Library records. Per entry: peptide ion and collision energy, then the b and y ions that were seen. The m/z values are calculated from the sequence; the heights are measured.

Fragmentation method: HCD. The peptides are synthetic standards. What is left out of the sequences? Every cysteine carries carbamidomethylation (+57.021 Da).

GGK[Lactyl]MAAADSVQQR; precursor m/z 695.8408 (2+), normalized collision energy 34
115.05 2 b2
175.12 13 y1
303.18 6 y2
315.17 100 b3
402.20 2 y7(2+)
431.24 9 y3
446.21 5 b4
517.24 7 b5
530.30 5 y4
588.28 4 b6
617.34 39 y5
659.32 2 b7
732.36 32 y6
803.40 51 y7
874.44 73 y8
945.47 88 y9
1076.52 62 y10

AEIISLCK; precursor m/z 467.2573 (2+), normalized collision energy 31
147.11 7 y1
201.09 100 b2
307.14 46 y2
310.68 2 y5(2+)
314.17 20 b3
367.22 2 y6(2+)
420.23 14 y3
507.26 84 y4
514.29 1 b5
620.34 72 y5
733.43 65 y6
787.40 1 b7
862.47 4 y7

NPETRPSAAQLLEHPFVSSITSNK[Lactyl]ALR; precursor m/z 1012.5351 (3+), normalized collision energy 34
175.12 33 y1
288.20 5 y2
526.76 27 b10(2+)
583.30 13 b11(2+)
639.84 8 b12(2+)
704.36 7 b13(2+)
760.43 7 y6
772.89 29 b14(2+)
814.94 6 y14(2+)
821.42 23 b15(2+)
861.48 17 y7
894.96 7 b16(2+)
924.45 8 b9
944.49 6 b17(2+)
974.56 11 y8
1052.51 14 b10
1061.59 18 y9
1138.59 7 b21(2+)
1148.63 54 y10
1165.60 13 b11
1247.70 23 y11
1278.68 14 b12
1394.76 16 y12
1407.72 61 b13
1491.82 100 y13
1544.78 22 b14
1628.88 8 y14

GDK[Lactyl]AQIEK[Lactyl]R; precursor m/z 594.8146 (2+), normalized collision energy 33
173.06 4 b2
175.12 16 y1
373.17 62 b3
375.24 32 y2
444.21 10 b4
504.28 40 y3
508.79 5 y7(2+)
566.30 1 y8(2+)
572.27 4 b5
617.36 50 y4
685.35 2 b6
745.42 78 y5
814.39 1 b7
816.46 100 y6
1014.51 1 b8
1016.57 7 y7